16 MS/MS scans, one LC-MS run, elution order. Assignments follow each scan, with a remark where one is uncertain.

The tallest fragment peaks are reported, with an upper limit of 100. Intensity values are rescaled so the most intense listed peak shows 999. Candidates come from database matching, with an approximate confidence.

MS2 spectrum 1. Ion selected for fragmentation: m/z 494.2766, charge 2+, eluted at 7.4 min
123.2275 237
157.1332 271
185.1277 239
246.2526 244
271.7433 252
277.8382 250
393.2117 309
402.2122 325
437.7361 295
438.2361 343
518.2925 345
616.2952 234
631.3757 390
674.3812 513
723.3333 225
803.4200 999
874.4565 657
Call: IADGIEKGGK (probable, 85%) or LAEELEKR (unlikely, 5%)
Mass error: -1.0 ppm
Protein match: Flavodoxin (CPZ25_006100, A0A4P9C694)
Peaks accounted for (first sequence): a2 = 157.1332, b2 = 185.1277, y8-H2O^2 = 393.2117, y8^2 = 402.2122, y9^2 = 437.7361, y5 = 518.2925, y6 = 631.3757, y8 = 803.4200, y9 = 874.4565

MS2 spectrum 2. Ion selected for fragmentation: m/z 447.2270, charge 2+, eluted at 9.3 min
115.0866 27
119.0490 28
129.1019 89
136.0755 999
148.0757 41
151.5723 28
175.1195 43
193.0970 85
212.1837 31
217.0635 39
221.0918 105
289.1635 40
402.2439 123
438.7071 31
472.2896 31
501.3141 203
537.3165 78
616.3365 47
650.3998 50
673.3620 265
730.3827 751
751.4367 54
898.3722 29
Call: YGGDVINR (confident, 99%)
Mass error: -0.9 ppm
Protein match: DUF4445 domain-containing protein (CPZ25_018680, A0A4P9CCF3)
Peaks accounted for: Imm-Y = 136.0755, y1 = 175.1195, a2 = 193.0970, b2 = 221.0918, y2 = 289.1635, y3 = 402.2439, precursor-NH3^2 = 438.7071, y4 = 501.3141, y5 = 616.3365, y6 = 673.3620, y7 = 730.3827

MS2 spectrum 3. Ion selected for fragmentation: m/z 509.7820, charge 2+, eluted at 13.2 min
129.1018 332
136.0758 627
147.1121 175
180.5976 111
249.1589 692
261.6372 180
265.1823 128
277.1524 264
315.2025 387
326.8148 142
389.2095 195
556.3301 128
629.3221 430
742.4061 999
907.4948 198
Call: YIIGQEPAK (confident, 99%)
Mass error: -0.0 ppm
Protein match: ATP-dependent protease ATPase subunit HslU (CPZ25_004790, A0A2A5TG64)
Peaks accounted for: y1-H2O = 129.1018, Imm-Y = 136.0758, y1 = 147.1121, a2 = 249.1589, b2 = 277.1524, y3 = 315.2025, y6 = 629.3221, y7 = 742.4061

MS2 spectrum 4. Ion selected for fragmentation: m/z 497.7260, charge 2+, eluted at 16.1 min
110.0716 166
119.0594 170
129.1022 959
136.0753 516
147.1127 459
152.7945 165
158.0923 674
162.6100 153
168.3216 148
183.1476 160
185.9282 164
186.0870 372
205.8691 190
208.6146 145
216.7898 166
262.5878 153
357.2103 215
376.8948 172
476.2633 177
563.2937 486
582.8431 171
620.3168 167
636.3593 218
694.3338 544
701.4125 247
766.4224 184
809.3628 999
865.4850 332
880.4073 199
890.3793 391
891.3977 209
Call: NADMSMLGR (confident, 99%)
Mass error: +0.3 ppm
Protein match: Chaperonin GroEL (groL, A0A4P9CBZ7)
Peaks accounted for: a2 = 158.0923, b2 = 186.0870, y4 = 476.2633, y5 = 563.2937, y6 = 694.3338, y7 = 809.3628, y8 = 880.4073

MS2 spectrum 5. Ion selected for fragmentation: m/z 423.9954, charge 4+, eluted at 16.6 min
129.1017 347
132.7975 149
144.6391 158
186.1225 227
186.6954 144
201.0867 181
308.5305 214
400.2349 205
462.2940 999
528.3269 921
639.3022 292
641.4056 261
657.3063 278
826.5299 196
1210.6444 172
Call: TPIEDTLPGKLPQRK (probable, 90%)
Mass error: -2.7 ppm
Protein match: Phosphoribosylformylglycinamidine synthase (CPZ25_008265, A0A4P9C7C1)
Peaks accounted for: y1-H2O = 129.1017, int(GK) = 186.1225, y8^3 = 308.5305, y8^2 = 462.2940, y4 = 528.3269, b6-H2O = 639.3022, y5 = 641.4056, b6 = 657.3063, y7 = 826.5299

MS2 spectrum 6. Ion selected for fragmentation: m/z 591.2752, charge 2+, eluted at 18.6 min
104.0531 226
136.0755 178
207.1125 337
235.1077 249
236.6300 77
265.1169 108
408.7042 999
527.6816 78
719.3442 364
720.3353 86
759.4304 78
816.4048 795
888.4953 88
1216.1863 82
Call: SFMPPTQSMR (probable, 90%)
Mass error: -0.9 ppm
Protein match: Amidophosphoribosyltransferase (CPZ25_004820, A0A2A5TA39)
Peaks accounted for: Imm-M = 104.0531, a2 = 207.1125, b2 = 235.1077, y7^2 = 408.7042, y6 = 719.3442, y7 = 816.4048

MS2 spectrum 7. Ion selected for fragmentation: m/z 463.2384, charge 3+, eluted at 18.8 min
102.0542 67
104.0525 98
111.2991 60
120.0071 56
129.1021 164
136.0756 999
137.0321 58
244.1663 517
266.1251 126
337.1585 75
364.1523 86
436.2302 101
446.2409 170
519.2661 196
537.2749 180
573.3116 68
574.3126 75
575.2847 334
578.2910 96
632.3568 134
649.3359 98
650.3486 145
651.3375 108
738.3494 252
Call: AGHAVTIYEAMPK (confident, 99%)
Mass error: -2.3 ppm
Protein match: 4Fe-4S dicluster domain-containing protein (CPZ25_006590, A0A4P9C6H4)
Peaks accounted for: Imm-E = 102.0542, Imm-M = 104.0525, y1-H2O = 129.1021, Imm-Y = 136.0756, y2 = 244.1663, b3 = 266.1251, b4 = 337.1585, int(YEA) = 364.1523, b5 = 436.2302, y4 = 446.2409, b6-H2O = 519.2661, b6 = 537.2749, y5 = 575.2847, b7-H2O = 632.3568, y6 = 738.3494

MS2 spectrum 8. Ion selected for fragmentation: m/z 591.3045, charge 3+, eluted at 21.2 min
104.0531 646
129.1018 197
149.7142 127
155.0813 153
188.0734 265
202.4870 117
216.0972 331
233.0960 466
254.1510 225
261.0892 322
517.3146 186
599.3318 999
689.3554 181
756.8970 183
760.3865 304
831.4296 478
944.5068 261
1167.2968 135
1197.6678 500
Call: METNVPGVLAAGDVRDK (probable, 90%)
Mass error: -1.0 ppm
Protein match: FAD-binding protein (CPZ25_013410, A0A4P9CC13)
Peaks accounted for: Imm-M = 104.0531, y1-H2O = 129.1018, int(PG) = 155.0813, int(TN) = 216.0972, a2 = 233.0960, int(VPG) = 254.1510, b2 = 261.0892, y4 = 517.3146, y12^2 = 599.3318, y6 = 689.3554, y7 = 760.3865, y8 = 831.4296, y9 = 944.5068, y12 = 1197.6678

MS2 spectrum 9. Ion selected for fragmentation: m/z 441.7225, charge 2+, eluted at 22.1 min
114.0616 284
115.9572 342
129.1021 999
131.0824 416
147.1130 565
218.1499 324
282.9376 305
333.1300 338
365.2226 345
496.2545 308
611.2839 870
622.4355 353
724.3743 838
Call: GTLDMFAK (confident, 99%)
Mass error: -1.4 ppm
Protein match: Phenylalanine--tRNA ligase alpha subunit (pheS, A0A4P9C4T2)
Peaks accounted for: y1-H2O = 129.1021, a2 = 131.0824, y1 = 147.1130, y2 = 218.1499, y3 = 365.2226, y4 = 496.2545, y5 = 611.2839, y6 = 724.3743

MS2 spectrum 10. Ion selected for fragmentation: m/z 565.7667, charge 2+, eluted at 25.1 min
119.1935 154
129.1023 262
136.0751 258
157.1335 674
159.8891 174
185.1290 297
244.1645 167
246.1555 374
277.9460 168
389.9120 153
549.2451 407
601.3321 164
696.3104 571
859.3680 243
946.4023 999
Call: ALSYFGMDAR (confident, 99%)
Mass error: -3.3 ppm
Protein match: DNA 3'-5' helicase (addA, A0A4P9CBD6)
Peaks accounted for: Imm-Y = 136.0751, a2 = 157.1335, b2 = 185.1290, a3 = 244.1645, y2 = 246.1555, y5 = 549.2451, y6 = 696.3104, y7 = 859.3680, y8 = 946.4023

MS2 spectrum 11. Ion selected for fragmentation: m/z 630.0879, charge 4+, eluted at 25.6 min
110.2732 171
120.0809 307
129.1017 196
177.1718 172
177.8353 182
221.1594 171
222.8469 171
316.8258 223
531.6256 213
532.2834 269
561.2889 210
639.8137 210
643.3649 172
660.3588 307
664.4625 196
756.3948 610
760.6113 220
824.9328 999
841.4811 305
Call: ERTAGAIGIPGYRPAGVFTAGTAQR (possible, 60%) or none of these (possible, 40%)
Peaks accounted for: Imm-F = 120.0809, y5 = 532.2834, b8 = 756.3948, y16^2 = 824.9328

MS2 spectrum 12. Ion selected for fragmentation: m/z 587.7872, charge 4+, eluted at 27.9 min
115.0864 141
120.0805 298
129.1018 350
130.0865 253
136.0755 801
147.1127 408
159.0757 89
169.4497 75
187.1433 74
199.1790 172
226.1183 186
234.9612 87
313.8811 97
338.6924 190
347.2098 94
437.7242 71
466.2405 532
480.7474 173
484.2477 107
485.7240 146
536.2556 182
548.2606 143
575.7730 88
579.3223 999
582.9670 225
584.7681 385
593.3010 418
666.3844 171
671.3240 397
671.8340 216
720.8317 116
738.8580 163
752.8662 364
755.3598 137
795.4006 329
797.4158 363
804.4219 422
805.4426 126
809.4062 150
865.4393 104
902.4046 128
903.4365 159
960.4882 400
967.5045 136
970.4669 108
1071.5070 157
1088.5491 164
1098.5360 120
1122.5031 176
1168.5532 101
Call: KYNLEFISANPTGPMHMGNAR (probable, 90%)
Mass error: -0.2 ppm
Protein match: Arginine--tRNA ligase (argS, A0A4P9CDE5)
Peaks accounted for: Imm-F = 120.0805, Imm-Y = 136.0755, y9^2 = 485.7240, y5 = 548.2606, y11-H2O^2 = 575.7730, y11^2 = 584.7681, y14^2 = 720.8317, b6 = 795.4006, y11 = 1168.5532
Probably co-isolated: RPPDLPQYMKDYIK, charge 3, m/z 588.64; its peaks: y1 = 147.1127, b4 = 466.2405, b5 = 579.3223, y5 = 666.3844, y7 = 960.4882, b8 = 967.5045, y8 = 1088.5491, b9 = 1098.5360

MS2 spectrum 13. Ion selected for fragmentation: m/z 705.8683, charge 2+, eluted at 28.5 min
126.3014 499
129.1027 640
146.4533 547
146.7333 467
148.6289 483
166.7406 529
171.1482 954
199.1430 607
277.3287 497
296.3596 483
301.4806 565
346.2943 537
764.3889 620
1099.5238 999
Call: VVLGFMESSNLSK (probable, 90%)
Mass error: -0.3 ppm
Protein match: Aminotransferase class III-fold pyridoxal phosphate-dependent enzyme (CPZ25_001005, A0A4P9C3Z6)
Peaks accounted for: y1-H2O = 129.1027, a2 = 171.1482, b2 = 199.1430, y7 = 764.3889, y10 = 1099.5238

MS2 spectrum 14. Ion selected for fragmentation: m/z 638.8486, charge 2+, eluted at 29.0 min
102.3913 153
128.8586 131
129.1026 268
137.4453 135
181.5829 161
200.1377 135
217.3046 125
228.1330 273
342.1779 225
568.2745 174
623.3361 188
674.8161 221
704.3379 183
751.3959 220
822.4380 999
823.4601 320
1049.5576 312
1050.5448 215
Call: AGVNIAQSIFEK (probable, 90%)
Mass error: +0.3 ppm
Protein match: Methionine synthase (CPZ25_018550, A0A4P9CC20)
Peaks accounted for: y1-H2O = 129.1026, a3 = 200.1377, b3 = 228.1330, b4 = 342.1779, y5 = 623.3361, y6 = 751.3959, y7 = 822.4380, y9 = 1049.5576

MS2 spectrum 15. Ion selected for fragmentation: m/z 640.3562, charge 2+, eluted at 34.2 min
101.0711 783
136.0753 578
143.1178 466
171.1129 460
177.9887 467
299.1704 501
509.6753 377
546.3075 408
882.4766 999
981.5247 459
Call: GLQVYMNILTK (probable, 90%)
Mass error: -2.1 ppm
Protein match: Amidohydrolase (CPZ25_020435, A0A4P9CD79)
Peaks accounted for: Imm-Q = 101.0711, Imm-Y = 136.0753, a2 = 143.1178, b2 = 171.1129, b3 = 299.1704, y9-H2O^2 = 546.3075, y7 = 882.4766, y8 = 981.5247

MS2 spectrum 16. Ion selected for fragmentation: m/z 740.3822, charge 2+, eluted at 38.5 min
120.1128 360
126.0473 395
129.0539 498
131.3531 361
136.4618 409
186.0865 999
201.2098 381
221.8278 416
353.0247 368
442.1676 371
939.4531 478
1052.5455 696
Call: NAELLEMFNTGLK (probable, 90%)
Mass error: +4.0 ppm
Protein match: Glutamine ABC transporter substrate-binding protein (CPZ25_009665, A0A2A5TCN8)
Peaks accounted for: b2 = 186.0865, y8 = 939.4531, y9 = 1052.5455

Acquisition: Species of origin: Eubacterium maltosivorans. Eubacterium maltosivorans, a human gut bacterium, was grown on different quaternary amines (carnitine, choline, betaine) and a further condition to identify proteins such as trimethylamine methyltransferases and bacterial microcompartment proteins involved in their degradation. Each condition was done in two biological replicates and analysed by shotgun proteomics. Cell pellets were sonicated, reduced (DTT), denatured (urea), alkylated (acrylamide), cleaned up by PAC on speedbeads, trypsin-digested overnight; peptides analysed by nanoLC-MS/MS on an Orbitrap Exploris 480. Recorded for this sample: material: cells; medium: basal medium with 2.5 g/L peptone and 2.5 g/L yeast extract; time: late exponential phase. The proteins were cleaved with trypsin. Fragmentation was carried out by HCD, with Orbitrap Exploris 480 as the instrument.